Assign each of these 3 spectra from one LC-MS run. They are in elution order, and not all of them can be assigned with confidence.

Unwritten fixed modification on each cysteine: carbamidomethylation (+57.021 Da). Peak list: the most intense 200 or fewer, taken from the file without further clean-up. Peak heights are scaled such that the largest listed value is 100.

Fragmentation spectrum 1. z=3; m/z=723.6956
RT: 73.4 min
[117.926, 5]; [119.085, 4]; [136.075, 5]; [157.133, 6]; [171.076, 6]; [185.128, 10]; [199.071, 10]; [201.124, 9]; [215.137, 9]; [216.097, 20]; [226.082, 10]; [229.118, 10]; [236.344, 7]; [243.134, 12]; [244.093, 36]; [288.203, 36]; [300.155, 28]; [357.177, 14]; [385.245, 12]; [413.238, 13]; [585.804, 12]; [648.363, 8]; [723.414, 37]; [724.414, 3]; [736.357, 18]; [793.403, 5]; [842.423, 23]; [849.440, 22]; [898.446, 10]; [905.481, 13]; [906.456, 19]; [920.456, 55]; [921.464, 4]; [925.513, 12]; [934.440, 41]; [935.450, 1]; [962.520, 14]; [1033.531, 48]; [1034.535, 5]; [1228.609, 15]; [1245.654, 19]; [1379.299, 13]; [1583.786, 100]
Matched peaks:
| m/z | ion |
|---|---|
| 288.20 | y2 |
| 905.48 | y7 |
| 1033.53 | y8 |
| 585.80 | y9++ |
| 1583.79 | y13 |
| 906.46 | y15++ |
| 244.09 | b2 |
| 357.18 | b3 |
| 226.08 | b2-H2O |
| 216.10 | a2 |
| 201.12 | int(EV-CO) |
| 215.14 | int(EL-CO) |
| 229.12 | int(EV) |
| 243.13 | int(EL) |
| 1034.54 | y8 isotope |
Candidate peptides:
#1 NELEVINEGHQIELM[+15.9949]DLR at M+1: 0.90
PTMs: oxidation on M15
Calculated mass: 2167.0579 Da

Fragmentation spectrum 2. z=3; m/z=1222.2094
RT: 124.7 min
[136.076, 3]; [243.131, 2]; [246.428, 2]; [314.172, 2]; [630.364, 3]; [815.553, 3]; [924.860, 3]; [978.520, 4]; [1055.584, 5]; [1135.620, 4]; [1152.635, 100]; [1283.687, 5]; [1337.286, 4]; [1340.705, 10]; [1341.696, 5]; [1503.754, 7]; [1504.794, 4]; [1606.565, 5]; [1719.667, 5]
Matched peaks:
| m/z | ion |
|---|---|
| 630.36 | y6 |
| 1055.58 | y11 |
| 1152.64 | y12 |
| 1283.69 | y13 |
| 1340.71 | y14 |
| 1503.75 | y15 |
| 1606.57 | b14 |
| 1719.67 | b15 |
| 924.86 | b16++ |
| 1135.62 | y12-NH3 |
| 314.17 | int(IEA) |
| 136.08 | immonium Y |
Candidate peptides:
#1 AQGN[+0.9840]DEAHEMDEDYIEALEYGMPPTGGLGIGIDR: 0.75
#2 AQ[+0.9840]GNDEAHEMDEDYIEALEYGMPPTGGLGIGIDR: 0.15
The peaks do not settle the modification site.

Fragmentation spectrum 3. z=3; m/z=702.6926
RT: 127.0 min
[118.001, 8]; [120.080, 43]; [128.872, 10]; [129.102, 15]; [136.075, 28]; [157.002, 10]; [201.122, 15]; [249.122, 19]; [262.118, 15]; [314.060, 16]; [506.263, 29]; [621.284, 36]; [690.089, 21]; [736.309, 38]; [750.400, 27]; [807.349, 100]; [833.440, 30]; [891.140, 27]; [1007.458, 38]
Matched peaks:
| m/z | ion |
|---|---|
| 506.26 | y6 |
| 621.28 | y7 |
| 736.31 | y8 |
| 807.35 | y9 |
| 1007.46 | y11 |
| 129.10 | y1-H2O |
| 249.12 | a2 |
| 201.12 | int(VT) |
| 120.08 | immonium F |
Candidate peptides:
#1 EFPIDITAIVTVADN[+0.9840]GGSTGK: 0.90
PTMs: deamidation on N15
Calculated mass: 2105.0528 Da

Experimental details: The sample derives from Staphylococcus aureus. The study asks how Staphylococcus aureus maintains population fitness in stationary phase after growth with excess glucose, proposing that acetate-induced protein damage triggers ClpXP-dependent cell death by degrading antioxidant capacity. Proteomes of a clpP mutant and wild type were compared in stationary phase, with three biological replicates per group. 100 µg protein reduced (DTT), alkylated (iodoacetamide), trypsin digested, C18 cleaned; 500 ng on 50 cm PepMap C18 nanoLC, 155 min gradient; Orbitrap Fusion Lumos DDA, HCD, MS1 120k, MS2 30k. For digestion, trypsin was used. Tandem mass spectra were obtained on Orbitrap Fusion Lumos.